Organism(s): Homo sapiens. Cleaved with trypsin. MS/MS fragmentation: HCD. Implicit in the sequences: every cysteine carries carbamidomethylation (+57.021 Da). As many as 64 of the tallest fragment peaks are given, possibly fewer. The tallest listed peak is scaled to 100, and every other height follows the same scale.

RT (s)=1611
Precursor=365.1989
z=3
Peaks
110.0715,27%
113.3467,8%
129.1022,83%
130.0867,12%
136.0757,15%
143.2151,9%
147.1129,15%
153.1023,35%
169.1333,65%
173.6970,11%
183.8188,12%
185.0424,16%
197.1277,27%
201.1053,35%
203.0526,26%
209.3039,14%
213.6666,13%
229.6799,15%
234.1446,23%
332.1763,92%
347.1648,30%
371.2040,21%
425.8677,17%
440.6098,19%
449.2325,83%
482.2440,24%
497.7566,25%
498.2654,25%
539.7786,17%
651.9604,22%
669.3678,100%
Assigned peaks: y1 +K = 147.1129 | y2 +S = 234.1446 | y3 +H = 371.2040 | y6 +GIQ = 669.3678 | y8^2 +PM = 449.2325 | y9^2 +P = 497.7566 | y9^3 = 332.1763 | b2 +VP = 197.1277 | b5 +PMG = 482.2440 | y1-H2O = 129.1022 | y1-NH3 = 130.0867 | a2 = 169.1333 | immonium H = 110.0715
Best candidate: VPPMGIQHSK
Confidence in the match: almost certain
Modified residues: none
Formula: C48H80N14O13S
Error: -0.1 ppm
Intensity explained: 64%
Bonds covered: 7 of 9
Source protein: Protein Cripto (CRIPTO, P13385)
Protein positions: 67-76
Taxon: Homo sapiens
Neutral mass: 1092.575 Da
Residues the ladder does not order: P3-M4, I6-Q7